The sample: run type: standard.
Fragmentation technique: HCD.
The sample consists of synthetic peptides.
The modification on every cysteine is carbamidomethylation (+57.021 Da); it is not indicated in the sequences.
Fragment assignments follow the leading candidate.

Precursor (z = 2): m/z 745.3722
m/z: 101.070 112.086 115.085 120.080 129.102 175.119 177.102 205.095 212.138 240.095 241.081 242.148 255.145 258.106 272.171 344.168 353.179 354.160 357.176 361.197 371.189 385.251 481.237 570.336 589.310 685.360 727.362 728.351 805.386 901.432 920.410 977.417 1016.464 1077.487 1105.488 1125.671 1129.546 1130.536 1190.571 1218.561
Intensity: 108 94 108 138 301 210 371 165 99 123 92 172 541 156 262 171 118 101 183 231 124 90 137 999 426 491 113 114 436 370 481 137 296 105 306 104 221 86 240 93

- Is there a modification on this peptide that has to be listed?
  No, none.

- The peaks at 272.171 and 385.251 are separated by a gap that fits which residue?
  The gap comes to 113.080. The residue that fits is leucine or isoleucine (L/I), residue mass 113.084.

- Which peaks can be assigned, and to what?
  Imm-Q: 101.070
Imm-R-NH3: 112.086
Imm-F: 120.080
y1: 175.119
a2: 177.102
b2: 205.095
internal-QL: 242.148
y2-NH3: 255.145
y2: 272.171
b3-NH3: 344.168
b3: 361.197
y3: 385.251
y5: 570.336
b5: 589.310
y6: 685.360
b7: 805.386
y8: 901.432
b8: 920.410
b9: 977.417
y9: 1016.464
a10: 1077.487
b10: 1105.488
y10: 1129.546
a11: 1190.571
b11: 1218.561

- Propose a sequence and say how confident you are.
  GFRLDTDDGQLPR
Confidence: near certain, 99%

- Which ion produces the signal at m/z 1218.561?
  The peak at m/z 1218.561 belongs to b11, i.e. the first 11 residues (GFRLDTDDGQL), charge 1+.

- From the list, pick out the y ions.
  y1, y2, y3, y5, y6, y8, y9 and y10.

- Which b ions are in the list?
  b2, b3, b5, b7, b8, b9, b10 and b11.